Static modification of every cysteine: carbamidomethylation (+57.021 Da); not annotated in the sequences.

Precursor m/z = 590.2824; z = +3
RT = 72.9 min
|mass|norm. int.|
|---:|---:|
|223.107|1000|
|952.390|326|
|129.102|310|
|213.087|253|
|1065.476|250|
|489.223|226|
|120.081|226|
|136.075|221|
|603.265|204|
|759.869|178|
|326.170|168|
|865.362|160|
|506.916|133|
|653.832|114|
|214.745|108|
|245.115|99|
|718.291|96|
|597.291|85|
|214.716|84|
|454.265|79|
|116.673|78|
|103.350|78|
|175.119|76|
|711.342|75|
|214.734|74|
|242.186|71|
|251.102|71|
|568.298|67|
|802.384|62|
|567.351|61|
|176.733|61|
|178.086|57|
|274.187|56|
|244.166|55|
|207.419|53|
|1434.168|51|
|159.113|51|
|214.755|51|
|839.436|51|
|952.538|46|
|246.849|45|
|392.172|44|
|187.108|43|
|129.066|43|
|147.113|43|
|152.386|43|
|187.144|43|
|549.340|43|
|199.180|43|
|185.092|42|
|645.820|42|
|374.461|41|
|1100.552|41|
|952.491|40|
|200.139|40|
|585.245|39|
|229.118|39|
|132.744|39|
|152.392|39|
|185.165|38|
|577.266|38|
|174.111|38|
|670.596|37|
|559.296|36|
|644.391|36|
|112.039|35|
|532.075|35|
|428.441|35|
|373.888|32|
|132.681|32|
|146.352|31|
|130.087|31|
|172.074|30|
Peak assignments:
- immonium F, 120.08
- immonium Y, 136.08
- y1, 175.12
- internal PD-CO, 185.09
- internal PD, 213.09
- a2, 223.11
- internal DL, 229.12
- internal LK, 242.19
- y4²⁺, 245.12
- b2, 251.10
- internal PDL, 326.17
- y3, 392.17
- internal PDLK, 454.27
- y4, 489.22
- y13³⁺, 506.92
- internal PDLKI, 567.35
- y10²⁺, 597.29
- y5, 603.27
- y11²⁺, 653.83
- y12²⁺, 711.34
- y6, 718.29
- y13²⁺, 759.87
- y7, 865.36
- y8, 952.39
- y9, 1065.48
Putative peptide: SYPDLKISFDNPCGR [very strong]
Mass error: +0.2 ppm | Cleavages seen: 12 of 14 | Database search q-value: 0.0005

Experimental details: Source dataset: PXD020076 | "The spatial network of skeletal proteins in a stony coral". Sample: Stylophora pistillata. Sample details: material: skeleton (cleaned skeletal powder); treatment: BS3 cross-linking; extract: EDTA-soluble skeletal organic matrix. Protein digestion was performed with trypsin. Mass spectrometer: Q Exactive HF.